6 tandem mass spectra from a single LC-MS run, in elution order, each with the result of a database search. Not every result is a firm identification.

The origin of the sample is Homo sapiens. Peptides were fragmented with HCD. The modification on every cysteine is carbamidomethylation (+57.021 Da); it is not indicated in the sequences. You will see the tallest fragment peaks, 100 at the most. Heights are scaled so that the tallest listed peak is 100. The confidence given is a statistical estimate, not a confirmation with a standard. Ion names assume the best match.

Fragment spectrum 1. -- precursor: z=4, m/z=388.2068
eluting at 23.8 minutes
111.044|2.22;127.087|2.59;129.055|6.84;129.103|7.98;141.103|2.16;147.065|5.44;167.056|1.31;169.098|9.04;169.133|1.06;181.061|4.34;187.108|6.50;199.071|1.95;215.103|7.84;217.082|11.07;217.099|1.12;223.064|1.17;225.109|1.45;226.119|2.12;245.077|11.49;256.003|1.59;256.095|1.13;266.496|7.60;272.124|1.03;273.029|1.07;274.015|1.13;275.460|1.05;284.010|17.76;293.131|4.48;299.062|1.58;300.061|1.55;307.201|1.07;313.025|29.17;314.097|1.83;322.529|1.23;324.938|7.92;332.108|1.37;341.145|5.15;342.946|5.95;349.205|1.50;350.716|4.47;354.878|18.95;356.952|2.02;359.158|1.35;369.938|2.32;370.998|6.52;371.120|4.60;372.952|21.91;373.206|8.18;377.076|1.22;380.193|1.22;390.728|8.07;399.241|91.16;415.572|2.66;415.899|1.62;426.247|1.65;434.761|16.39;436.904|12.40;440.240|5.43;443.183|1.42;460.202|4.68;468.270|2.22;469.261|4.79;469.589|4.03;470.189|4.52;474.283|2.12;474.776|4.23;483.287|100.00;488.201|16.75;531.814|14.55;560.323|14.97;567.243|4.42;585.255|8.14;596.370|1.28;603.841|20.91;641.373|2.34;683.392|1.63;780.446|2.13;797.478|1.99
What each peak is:
307.20 → y5^2
350.72 → y6^2 +S
797.48 → y7 +P
399.24 → y7^2
266.50 → y7^3
434.76 → y8^2 +A
483.29 → y9^2 +P
322.53 → y9^3
531.81 → y10^2 +P
354.88 → y10^3
560.32 → y11^2 +G
603.84 → y12^2 +S
215.10 → b2 +VD
488.20 → b5 +ESG
585.26 → b6 +P
468.27 → y4-NH3
596.37 → y5-NH3
683.39 → y6-NH3
780.45 → y7-NH3
390.73 → y7-NH3^2
426.25 → y8-NH3^2
474.28 → y9-H2O^2
474.78 → y9-NH3^2
470.19 → b5-H2O
567.24 → b6-H2O
187.11 → a2
460.20 → a5
141.10 → int PA-CO
169.10 → int PA
199.07 → int ES-H2O
217.08 → int ES
245.08 → int DE
314.10 → int DES-H2O
332.11 → int DES
Candidate: VDESGPPAPSKPRRG (99%)
Mods: none
Chemical formula: C65H108N22O22
Stretches of unproven order: V1-D2, K11-G15

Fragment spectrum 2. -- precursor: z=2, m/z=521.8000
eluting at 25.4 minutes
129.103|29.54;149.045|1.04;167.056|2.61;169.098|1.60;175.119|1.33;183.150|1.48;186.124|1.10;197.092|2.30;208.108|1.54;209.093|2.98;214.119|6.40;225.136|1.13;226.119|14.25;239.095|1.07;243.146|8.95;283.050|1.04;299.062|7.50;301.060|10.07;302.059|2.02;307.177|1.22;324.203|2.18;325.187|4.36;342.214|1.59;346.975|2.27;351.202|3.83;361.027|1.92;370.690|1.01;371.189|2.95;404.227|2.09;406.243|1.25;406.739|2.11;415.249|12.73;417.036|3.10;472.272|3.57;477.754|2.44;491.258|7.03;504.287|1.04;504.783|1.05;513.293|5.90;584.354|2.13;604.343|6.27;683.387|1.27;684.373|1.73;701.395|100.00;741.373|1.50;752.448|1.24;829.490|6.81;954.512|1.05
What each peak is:
175.12 → y1 +R
404.23 → y4 +ATG
491.26 → y5 +S
604.34 → y6 +L
701.40 → y7 +P
351.20 → y7^2
829.49 → y8 +K
415.25 → y8^2
472.27 → y9^2 +N
214.12 → b2 +VN
342.21 → b3 +K
683.39 → y7-H2O
684.37 → y7-NH3
406.74 → y8-NH3^2
197.09 → b2-NH3
324.20 → b3-H2O
325.19 → b3-NH3
186.12 → a2
513.29 → parent-NH3^2
243.15 → int NK
Candidate: VNKPLSATGR (90%)
Mods: none
Chemical formula: C44H79N15O14
Stretches of unproven order: A7-G9

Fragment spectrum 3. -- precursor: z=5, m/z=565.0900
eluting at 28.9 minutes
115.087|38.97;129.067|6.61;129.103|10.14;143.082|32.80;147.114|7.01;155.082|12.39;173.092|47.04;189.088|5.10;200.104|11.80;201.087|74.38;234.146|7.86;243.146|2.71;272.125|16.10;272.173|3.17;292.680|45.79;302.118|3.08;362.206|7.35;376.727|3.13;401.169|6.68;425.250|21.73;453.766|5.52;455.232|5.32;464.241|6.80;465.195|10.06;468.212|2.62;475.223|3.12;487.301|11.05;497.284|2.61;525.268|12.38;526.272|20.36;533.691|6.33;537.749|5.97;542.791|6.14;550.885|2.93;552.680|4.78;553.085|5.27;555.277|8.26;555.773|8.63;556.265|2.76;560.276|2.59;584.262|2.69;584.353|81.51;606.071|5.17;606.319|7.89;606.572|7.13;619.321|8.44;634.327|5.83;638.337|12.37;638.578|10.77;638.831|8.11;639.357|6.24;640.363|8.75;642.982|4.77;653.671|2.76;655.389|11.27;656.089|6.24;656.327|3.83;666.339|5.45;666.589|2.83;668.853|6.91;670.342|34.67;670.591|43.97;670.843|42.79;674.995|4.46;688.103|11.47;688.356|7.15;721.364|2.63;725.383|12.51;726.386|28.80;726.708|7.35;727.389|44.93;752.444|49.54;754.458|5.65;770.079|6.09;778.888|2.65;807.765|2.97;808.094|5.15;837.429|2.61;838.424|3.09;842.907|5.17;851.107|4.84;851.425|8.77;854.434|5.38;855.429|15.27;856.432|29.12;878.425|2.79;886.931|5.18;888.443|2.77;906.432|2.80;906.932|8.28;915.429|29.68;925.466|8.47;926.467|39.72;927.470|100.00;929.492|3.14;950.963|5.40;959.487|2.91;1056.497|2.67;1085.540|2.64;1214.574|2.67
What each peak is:
272.17 → y2 +PR
487.30 → y4 +SK
584.35 → y5 +P
292.68 → y5^2
655.39 → y6 +A
752.44 → y7 +P
376.73 → y7^2
425.25 → y8^2 +P
453.77 → y9^2 +G
497.28 → y10^2 +S
619.32 → y12^2 +DE
668.85 → y13^2 +V
807.77 → y22^3
143.08 → b2 +AA
200.10 → b3 +G
115.09 → a2
808.09 → y22^3 M+1
Candidate: AAGAENIQQKTDEKVDESGPPAPSKPR isolated at M+1 (90%)
Mods: none
Chemical formula: C118H194N36O44
Stretches of unproven order: A4-E5, N6-K14, D16-E17, S24-K25, P26-R27

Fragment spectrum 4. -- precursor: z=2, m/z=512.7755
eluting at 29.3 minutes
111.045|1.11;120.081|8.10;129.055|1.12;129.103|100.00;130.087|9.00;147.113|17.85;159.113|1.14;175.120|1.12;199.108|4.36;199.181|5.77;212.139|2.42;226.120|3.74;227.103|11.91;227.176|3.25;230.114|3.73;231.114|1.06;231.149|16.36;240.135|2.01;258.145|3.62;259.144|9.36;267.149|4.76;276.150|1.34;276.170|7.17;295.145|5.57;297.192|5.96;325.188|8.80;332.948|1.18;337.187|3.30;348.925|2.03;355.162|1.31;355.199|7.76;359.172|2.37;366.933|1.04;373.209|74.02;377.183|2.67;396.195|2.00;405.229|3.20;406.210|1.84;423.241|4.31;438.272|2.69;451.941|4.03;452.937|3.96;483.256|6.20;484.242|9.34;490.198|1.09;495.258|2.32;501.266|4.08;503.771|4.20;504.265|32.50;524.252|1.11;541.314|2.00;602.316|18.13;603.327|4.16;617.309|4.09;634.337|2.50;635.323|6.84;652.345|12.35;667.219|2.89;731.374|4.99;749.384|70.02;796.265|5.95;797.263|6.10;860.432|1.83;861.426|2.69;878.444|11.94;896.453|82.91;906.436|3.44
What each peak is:
147.11 → y1 +K
373.21 → y3 +PE
501.27 → y4 +Q
602.32 → y5 +T
896.45 → y7 +FF
276.17 → b2 +KF
423.24 → b3 +F
652.35 → b5 +TQ
878.44 → b7 +PE
129.10 → y1-H2O
130.09 → y1-NH3
258.15 → y2-H2O
355.20 → y3-H2O
483.26 → y4-H2O
484.24 → y4-NH3
259.14 → b2-NH3
405.23 → b3-H2O
406.21 → b3-NH3
634.34 → b5-H2O
635.32 → b5-NH3
860.43 → b7-H2O
861.43 → b7-NH3
503.77 → parent-H2O^2
504.27 → parent-NH3^2
199.11 → int PE-CO
226.12 → int QP
227.10 → int PE
230.11 → int TQ
267.15 → int FF-CO
295.15 → int FF
355.16 → int QPE
359.17 → int FTQ-H2O
377.18 → int FTQ
396.20 → int FFT
524.25 → int FFTQ
120.08 → imm. F
Candidate: KFFTQPEK (99%)
Mods: none
Chemical formula: C49H73N11O13
Stretches of unproven order: P6-E7

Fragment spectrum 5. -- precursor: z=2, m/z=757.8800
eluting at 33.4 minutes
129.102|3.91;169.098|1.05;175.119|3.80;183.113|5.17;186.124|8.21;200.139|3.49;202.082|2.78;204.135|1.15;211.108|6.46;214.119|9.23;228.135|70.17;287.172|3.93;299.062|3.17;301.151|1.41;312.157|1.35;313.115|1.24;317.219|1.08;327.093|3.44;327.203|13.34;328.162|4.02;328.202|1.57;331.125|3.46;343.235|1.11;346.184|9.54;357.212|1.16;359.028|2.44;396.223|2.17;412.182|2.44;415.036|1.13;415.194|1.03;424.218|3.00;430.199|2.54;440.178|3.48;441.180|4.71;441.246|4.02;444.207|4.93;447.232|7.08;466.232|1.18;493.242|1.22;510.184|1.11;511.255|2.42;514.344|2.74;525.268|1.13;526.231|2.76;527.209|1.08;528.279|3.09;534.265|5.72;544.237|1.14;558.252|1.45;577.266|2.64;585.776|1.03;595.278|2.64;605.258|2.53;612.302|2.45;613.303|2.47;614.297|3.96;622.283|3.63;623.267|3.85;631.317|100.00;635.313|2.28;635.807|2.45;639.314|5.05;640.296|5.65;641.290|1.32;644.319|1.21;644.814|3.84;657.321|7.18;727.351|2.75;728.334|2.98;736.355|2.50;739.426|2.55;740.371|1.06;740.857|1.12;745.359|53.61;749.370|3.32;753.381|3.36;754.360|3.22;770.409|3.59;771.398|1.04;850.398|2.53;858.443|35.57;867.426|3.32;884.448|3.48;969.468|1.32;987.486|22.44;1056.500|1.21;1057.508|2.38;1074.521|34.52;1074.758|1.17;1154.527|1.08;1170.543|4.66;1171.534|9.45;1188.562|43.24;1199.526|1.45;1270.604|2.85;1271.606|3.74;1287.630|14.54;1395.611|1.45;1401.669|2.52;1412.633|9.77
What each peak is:
175.12 → y1 +R
346.18 → y3 +GN
447.23 → y4 +T
534.27 → y5 +S
631.32 → y6 +P
745.36 → y7 +N
858.44 → y8 +L
987.49 → y9 +E
1074.52 → y10 +S
1188.56 → y11 +N
1287.63 → y12 +V
644.32 → y12^2
1401.67 → y13 +N
228.14 → b2 +IN
327.20 → b3 +V
441.25 → b4 +N
528.28 → b5 +S
657.32 → b6 +E
770.41 → b7 +L
884.45 → b8 +N
613.30 → y6-H2O
727.35 → y7-H2O
728.33 → y7-NH3
969.47 → y9-H2O
1056.50 → y10-H2O
1170.54 → y11-H2O
1171.53 → y11-NH3
585.78 → y11-H2O^2
1270.60 → y12-NH3
635.31 → y12-H2O^2
635.81 → y12-NH3^2
211.11 → b2-NH3
424.22 → b4-NH3
511.26 → b5-NH3
639.31 → b6-H2O
640.30 → b6-NH3
753.38 → b7-NH3
867.43 → b8-NH3
200.14 → a2
749.37 → parent-NH3^2
186.12 → int NV-CO
202.08 → int NS
214.12 → int NV
301.15 → int VNS
313.12 → int NSE-H2O
328.16 → int NVN
331.13 → int NSE
415.19 → int NVNS
444.21 → int NSEL
1271.61 → y12-NH3 M+1
Candidate: INVNSELNPSTGNR (99%)
Mods: none
Chemical formula: C61H103N21O24
Stretches of unproven order: G12-N13

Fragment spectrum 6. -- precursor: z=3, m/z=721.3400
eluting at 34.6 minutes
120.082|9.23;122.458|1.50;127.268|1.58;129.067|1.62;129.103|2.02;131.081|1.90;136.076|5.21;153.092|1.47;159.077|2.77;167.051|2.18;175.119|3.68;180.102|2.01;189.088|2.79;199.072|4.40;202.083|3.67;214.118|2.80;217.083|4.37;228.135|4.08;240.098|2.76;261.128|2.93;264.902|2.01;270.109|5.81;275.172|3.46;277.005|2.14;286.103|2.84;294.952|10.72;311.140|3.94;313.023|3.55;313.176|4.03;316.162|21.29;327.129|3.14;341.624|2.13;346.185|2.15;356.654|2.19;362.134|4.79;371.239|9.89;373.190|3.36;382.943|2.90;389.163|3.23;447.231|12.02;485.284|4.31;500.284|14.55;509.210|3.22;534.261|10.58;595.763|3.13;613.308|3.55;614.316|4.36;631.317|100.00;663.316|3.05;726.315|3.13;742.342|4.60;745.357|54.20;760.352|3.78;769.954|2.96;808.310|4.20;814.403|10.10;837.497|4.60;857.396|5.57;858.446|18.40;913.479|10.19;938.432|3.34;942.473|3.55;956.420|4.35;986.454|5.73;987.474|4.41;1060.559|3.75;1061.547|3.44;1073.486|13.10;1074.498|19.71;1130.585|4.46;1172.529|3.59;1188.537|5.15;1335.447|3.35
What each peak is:
175.12 → y1 +R
346.19 → y3 +GN
447.23 → y4 +T
534.26 → y5 +S
631.32 → y6 +P
316.16 → y6^2
745.36 → y7 +N
373.19 → y7^2
858.45 → y8 +L
987.47 → y9 +E
1074.50 → y10 +S
1188.54 → y11 +N
159.08 → b2 +GT
389.16 → b4 +ET
760.35 → b8
613.31 → y6-H2O
270.11 → b3-H2O
742.34 → b8-H2O
956.42 → b10-NH3
131.08 → a2
189.09 → int ST
199.07 → int SE-H2O
202.08 → int SN
214.12 → int NV
217.08 → int SE
228.14 → int NI
614.32 → y6-H2O M+1
Candidate: GTETGSNINVNSELNPSTGNR isolated at M+1 (80%) or GTETGSNINVN(deam)SELNPSTGNR (5%) or GTETGSNIN(deam)VNSELNPSTGNR (5%)